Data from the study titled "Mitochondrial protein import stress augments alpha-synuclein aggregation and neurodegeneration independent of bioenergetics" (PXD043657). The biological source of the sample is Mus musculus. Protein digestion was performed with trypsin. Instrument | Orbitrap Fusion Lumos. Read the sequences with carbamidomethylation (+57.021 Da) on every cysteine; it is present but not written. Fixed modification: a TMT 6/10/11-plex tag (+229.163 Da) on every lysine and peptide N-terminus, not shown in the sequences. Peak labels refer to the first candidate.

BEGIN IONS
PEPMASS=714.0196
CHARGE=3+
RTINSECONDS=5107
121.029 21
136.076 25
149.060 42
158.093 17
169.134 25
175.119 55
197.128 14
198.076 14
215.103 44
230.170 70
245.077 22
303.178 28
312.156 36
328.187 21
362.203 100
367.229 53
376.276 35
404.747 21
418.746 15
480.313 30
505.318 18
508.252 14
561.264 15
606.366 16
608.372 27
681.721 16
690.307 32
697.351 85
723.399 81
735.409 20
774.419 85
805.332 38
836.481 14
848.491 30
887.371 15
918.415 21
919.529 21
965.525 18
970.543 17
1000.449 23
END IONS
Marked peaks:
| m/z | ion |
|---|---|
| 158.09 | y1-NH3 |
| 175.12 | y1 |
| 230.17 | whole tag |
| 245.08 | internal DE |
| 303.18 | y3 |
| 362.20 | b4++ |
| 367.23 | b1 |
| 418.75 | b5++ |
| 480.31 | b2 |
| 561.26 | y5 |
| 608.37 | b3 |
| 690.31 | y6 |
| 723.40 | b4 |
| 805.33 | y7 |
| 836.48 | b5 |
| 918.42 | y8 |
| 965.53 | b6 |
Top candidate: HIQDLEEQLDEEEGAR
Conf.: 99%
Chemical formula: C86[13C]4H143N24[15N]O35
Theoretical neutral mass: 2139.0283 Da
Explained intensity: 49%
Cleavages seen: 12 of 15
Species: Mus musculus
Peptide ends: one end was not made by the enzyme